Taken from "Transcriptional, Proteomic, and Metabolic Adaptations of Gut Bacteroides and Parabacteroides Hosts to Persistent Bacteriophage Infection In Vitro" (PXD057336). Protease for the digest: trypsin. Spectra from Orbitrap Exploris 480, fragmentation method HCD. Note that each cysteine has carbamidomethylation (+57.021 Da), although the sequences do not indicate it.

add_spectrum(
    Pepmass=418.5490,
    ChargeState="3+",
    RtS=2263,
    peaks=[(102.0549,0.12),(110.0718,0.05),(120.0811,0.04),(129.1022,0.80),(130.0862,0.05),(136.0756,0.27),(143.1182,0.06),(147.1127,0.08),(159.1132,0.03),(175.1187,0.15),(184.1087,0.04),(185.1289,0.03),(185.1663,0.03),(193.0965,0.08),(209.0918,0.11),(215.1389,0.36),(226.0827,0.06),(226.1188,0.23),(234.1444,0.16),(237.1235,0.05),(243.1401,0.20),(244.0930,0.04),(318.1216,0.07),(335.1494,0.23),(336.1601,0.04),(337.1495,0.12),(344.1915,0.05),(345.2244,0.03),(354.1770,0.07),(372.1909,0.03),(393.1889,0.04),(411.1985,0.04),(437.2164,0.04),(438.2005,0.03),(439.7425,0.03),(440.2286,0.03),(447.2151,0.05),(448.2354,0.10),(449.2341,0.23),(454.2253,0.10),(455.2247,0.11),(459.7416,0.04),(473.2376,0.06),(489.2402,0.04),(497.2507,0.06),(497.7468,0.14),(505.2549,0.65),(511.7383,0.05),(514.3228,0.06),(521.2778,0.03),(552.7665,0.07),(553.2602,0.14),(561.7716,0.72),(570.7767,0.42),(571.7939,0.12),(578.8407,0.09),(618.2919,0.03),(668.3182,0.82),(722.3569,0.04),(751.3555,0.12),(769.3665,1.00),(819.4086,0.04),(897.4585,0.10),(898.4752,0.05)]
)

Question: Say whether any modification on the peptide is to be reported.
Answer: No, none to report.

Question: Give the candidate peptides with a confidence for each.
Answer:
* IENKTYGICR: confident, 99%

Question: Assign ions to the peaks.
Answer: 102.05 imm(E); 136.08 imm(Y); 175.12 y1; 215.14 a2; 226.08 int. EN-H2O; 243.14 b4 2+; 244.09 int. EN; 318.12 y2-NH3; 335.15 y2; 344.19 int. NKT; 440.23 y7-H2O 2+; 448.24 y3; 449.23 y7 2+; 473.24 int. ENKT; 497.25 y8-H2O 2+; 497.75 y8-NH3 2+; 505.25 y4; 561.77 y9-H2O 2+; 570.78 y9 2+; 668.32 y5; 751.36 y6-H2O; 769.37 y6; 897.46 y7

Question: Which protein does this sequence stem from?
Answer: DnaK suppressor protein, putative (BT_0807, Q8A9K8, Bacteroides thetaiotaomicron), residues 88 to 97 (shared; other genes: 6).

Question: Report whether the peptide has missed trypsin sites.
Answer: 1 left uncut: after K4.

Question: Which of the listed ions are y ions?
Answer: y1, y2, y3, y4, y5, y6, y7 and y9.

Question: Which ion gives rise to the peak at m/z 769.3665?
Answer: That peak, m/z 769.3665, is y6: the last 6 residues (TYGICR), charge 1+.